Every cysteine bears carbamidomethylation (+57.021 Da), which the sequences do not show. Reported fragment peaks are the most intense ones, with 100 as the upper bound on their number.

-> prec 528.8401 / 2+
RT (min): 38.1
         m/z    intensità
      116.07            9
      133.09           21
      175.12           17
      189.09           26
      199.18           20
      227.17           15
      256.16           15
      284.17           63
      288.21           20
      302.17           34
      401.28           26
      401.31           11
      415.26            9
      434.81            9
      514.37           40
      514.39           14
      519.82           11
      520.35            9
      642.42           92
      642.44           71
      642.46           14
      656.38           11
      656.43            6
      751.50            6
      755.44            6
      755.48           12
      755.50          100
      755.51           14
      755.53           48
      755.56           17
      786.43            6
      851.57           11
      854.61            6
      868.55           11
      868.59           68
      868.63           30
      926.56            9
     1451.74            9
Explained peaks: y1 +R = 175.12, y3 +LL = 401.28, y4 +L = 514.37, y5 +Q = 642.44, y6 +I = 755.51, y7 +I = 868.59, y7²⁺ = 434.81, b2 +ST = 189.09, b3 +I = 302.17, b4 +I = 415.26, y7-NH3 = 851.57
Interpretation: STIIQLLLR
Probability: 99%
Chemical formula: C48H89N13O13
Precursor neutral mass: 1055.666 Da
Residues whose order the peaks leave open: S1-T2

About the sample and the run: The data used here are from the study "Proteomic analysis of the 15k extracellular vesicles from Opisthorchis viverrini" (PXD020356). Sample source (organism): Opisthorchis viverrini. Conditions of this sample: material: extracellular vesicles pelleting at 15,000 g (microvesicles); extract: EV cargo (luminal) proteins. The digestion used trypsin. The peptides were measured on TripleTOF 6600.